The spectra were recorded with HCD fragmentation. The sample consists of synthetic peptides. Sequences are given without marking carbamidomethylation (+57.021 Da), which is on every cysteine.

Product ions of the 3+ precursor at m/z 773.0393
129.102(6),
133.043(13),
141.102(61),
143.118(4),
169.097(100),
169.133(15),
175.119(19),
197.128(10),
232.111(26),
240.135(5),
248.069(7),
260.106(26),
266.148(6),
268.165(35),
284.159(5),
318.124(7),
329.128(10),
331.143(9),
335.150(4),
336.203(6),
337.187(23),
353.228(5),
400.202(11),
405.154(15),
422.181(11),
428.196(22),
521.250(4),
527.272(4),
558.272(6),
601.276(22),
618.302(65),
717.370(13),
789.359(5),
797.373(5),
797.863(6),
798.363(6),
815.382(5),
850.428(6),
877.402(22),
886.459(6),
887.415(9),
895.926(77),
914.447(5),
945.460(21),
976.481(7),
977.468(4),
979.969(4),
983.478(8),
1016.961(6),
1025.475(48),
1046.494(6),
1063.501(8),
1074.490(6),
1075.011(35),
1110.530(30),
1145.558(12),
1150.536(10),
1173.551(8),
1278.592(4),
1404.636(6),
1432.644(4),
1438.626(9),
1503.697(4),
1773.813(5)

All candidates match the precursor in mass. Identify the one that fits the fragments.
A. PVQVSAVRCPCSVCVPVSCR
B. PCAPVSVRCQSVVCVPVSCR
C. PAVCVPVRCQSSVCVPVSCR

C, which is PAVCVPVRCQSSVCVPVSCR. Totals of matched b and y ions: 11 for A, 10 for B and 20 for C.

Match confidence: near certain
Peak labels: 169.097: b2, 895.926: y15²⁺, 618.302: y5, 141.102: a2, 1025.475: y17²⁺, 1075.011: y18²⁺, 268.165: b3, 1110.530: y19²⁺, 260.106: VC internal, 232.111: VC-CO internal, 428.196: b4, 877.402: y7, 601.276: y5-NH3, 945.460: y16²⁺, 175.119: y1, 405.154: y3-NH3, 169.133: VP-CO internal, 133.043: imm. C(cam), 717.370: y6, 422.181: y3, 400.202: a4, 1150.536: y10, 197.128: VP internal, 331.143: AVC internal, 887.415: y15-NH3²⁺, 1438.626: y12, 1063.501: y9, 983.478: b18-NH3²⁺, 248.069: SC internal, 318.124: y2-NH3, 1016.961: y17-NH3²⁺, 798.363: y13²⁺+i, 266.148: PVS-H2O internal, 797.863: y13²⁺, 353.228: PVR internal, 284.159: PVS internal, 789.359: y13-NH3²⁺, 1773.813: y15-NH3, 521.250: y4, 335.150: y2, 1278.592: y11